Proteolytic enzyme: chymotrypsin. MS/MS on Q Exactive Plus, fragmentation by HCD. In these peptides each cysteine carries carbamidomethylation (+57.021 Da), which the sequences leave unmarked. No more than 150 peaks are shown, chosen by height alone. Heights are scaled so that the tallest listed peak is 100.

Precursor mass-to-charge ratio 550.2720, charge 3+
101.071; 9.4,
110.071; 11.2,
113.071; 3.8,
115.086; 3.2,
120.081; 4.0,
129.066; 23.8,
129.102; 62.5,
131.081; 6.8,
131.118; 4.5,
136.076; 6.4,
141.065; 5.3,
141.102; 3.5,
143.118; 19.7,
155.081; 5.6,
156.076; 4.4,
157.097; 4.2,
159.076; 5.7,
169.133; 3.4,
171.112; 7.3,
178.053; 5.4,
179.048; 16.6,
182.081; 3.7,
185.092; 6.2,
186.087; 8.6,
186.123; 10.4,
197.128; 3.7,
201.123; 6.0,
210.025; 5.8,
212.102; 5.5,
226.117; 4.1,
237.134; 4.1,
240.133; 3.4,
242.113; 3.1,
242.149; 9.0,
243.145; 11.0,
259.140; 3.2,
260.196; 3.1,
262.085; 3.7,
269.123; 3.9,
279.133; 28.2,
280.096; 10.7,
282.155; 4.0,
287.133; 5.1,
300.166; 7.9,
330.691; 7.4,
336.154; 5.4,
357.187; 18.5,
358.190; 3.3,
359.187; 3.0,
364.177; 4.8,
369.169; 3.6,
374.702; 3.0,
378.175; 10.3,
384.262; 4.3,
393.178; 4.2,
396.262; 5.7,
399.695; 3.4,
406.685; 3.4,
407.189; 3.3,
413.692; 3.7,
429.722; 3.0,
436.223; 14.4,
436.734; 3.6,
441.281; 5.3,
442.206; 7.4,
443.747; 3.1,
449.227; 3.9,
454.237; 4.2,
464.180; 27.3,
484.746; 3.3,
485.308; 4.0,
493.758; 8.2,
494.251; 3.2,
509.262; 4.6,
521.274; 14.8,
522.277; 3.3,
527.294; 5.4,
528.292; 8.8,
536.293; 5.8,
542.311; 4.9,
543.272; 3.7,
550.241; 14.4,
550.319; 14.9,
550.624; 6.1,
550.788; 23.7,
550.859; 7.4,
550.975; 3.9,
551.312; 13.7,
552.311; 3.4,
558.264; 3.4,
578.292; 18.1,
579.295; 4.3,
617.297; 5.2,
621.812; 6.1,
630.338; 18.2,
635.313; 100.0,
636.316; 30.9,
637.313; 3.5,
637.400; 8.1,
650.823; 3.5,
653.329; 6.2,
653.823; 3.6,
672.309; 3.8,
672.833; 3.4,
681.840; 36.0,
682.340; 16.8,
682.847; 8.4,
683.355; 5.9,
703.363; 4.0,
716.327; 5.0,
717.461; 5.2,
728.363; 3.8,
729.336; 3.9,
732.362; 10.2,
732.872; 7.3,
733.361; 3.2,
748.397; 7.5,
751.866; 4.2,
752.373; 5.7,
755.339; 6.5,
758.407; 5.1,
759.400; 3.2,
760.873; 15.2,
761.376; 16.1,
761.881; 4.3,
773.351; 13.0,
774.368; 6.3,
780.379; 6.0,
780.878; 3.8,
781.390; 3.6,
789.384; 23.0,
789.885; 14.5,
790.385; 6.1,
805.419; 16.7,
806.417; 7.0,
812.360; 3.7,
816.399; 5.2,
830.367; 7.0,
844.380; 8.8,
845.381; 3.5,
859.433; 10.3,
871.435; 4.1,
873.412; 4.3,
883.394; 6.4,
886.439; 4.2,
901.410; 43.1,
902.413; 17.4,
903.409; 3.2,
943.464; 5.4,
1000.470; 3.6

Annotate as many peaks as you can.
101.071 [a2] | 129.066 [b2] | 131.081 [int GT-28] | 136.076 [immonium Y] | 141.065 [int GT-18] | 143.118 [int GL-28] | 155.081 [int GP] | 159.076 [int GT] | 171.112 [int GL] | 182.081 [y1] | 186.087 [b3] | 186.123 [int GK] | 212.102 [int GGP] | 242.149 [int AGL] | 243.145 [int GGK] | 259.140 [a4] | 269.123 [b4-18] | 279.133 [y2] | 287.133 [b4] | 300.166 [int GGKG] | 336.154 [y3] | 374.702 [y8^2+] | 378.175 [b9-18^2+] | 393.178 [y4] | 413.692 [b10-18^2+] | 442.206 [b11-18^2+] | 521.274 [y5] | 522.277 [y5 M+1] | 578.292 [y6] | 579.295 [y6 M+1] | 635.313 [y7] | 636.316 [y7 M+1] | 637.313 [y7 M+2] | 653.329 [y14^2+] | 672.309 [b8] | 672.833 [y15-18^2+] | 681.840 [y15^2+] | 682.340 [y15^2+ M+1] | 682.847 [y15^2+ M+2] | 683.355 [y15^2+ M+3] | 732.362 [y16^2+] | 748.397 [y8] | 751.866 [y17-18^2+] | 752.373 [y17-18^2+ M+1] | 755.339 [b9-18] | 760.873 [y17^2+] | 761.376 [y17^2+ M+1] | 761.881 [y17^2+ M+2] | 773.351 [b9] | 780.379 [y18-18^2+] | 780.878 [y18-18^2+ M+1] | 789.384 [y18^2+] | 789.885 [y18^2+ M+1] | 790.385 [y18^2+ M+2] | 805.419 [y9] | 806.417 [y9 M+1] | 816.399 [a10] | 844.380 [b10] | 845.381 [b10 M+1] | 859.433 [y10-17] | 873.412 [a11] | 883.394 [b11-18] | 901.410 [b11] | 902.413 [b11 M+1] | 903.409 [b11 M+2]

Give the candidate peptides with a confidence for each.
AGGTGGRDTAGLGGKGGPY
ID confidence: almost certain

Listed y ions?
y1, y2, y3, y4, y5, y6, y7, y8, y9, y14, y15, y16, y17 and y18.